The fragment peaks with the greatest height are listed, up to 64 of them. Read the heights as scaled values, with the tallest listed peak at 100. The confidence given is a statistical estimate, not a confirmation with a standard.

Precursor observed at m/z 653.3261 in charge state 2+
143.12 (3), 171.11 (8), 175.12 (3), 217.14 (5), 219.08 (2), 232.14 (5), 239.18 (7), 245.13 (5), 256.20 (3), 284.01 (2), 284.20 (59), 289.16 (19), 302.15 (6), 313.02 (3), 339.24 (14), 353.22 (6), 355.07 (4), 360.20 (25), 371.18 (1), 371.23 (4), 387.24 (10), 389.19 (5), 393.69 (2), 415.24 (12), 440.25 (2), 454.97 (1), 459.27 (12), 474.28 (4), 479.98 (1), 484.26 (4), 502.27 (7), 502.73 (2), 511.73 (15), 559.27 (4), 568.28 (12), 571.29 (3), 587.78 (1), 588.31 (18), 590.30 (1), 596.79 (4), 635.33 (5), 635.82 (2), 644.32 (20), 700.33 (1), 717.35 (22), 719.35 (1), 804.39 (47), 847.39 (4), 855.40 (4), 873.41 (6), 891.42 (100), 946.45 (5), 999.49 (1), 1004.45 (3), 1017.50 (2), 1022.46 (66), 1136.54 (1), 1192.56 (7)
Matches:
1. LGIMSSEEVAGGR | 99%
Elemental formula: C53H92N16O20S
Intensity explained: 90%
Backbone bonds with an ion: 12 of 12
Protein match: Ameloblastin (AMBN, Q9NP70)
Position in protein: 257-269
Labelled peaks: y1+ 175.12, y2+ 232.14, y3+ 289.16, y4+ 360.20, y5+ 459.27, y6+ 588.31, y7+ 717.35, y8+ 804.39, y9+ 891.42, y10+ 1022.46, y10++ 511.73, y11++ 568.28, y12+ 1192.56, y12++ 596.79, b2+ 171.11, b3+ 284.20, b4+ 415.24, b5+ 502.27, b8+ 847.39, b9+ 946.45, b10+ 1017.50, y8-H2O++ 393.69, y9-H2O+ 873.41, y10-H2O+ 1004.45, y10-H2O++ 502.73, y11-H2O++ 559.27, y12-H2O++ 587.78, b5-H2O+ 484.26, b6-H2O+ 571.29, b7-H2O+ 700.33, a2+ 143.12, a3+ 256.20, a4+ 387.24, a5+ 474.28, precursor-H2O++ 644.32, int. IM-CO 217.14, int. MS 219.08, int. IM 245.13, int. GIM 302.15, int. GIMS 389.19

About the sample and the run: The specimen is from Homo sapiens. Cleaved with trypsin. The fragments were produced by HCD.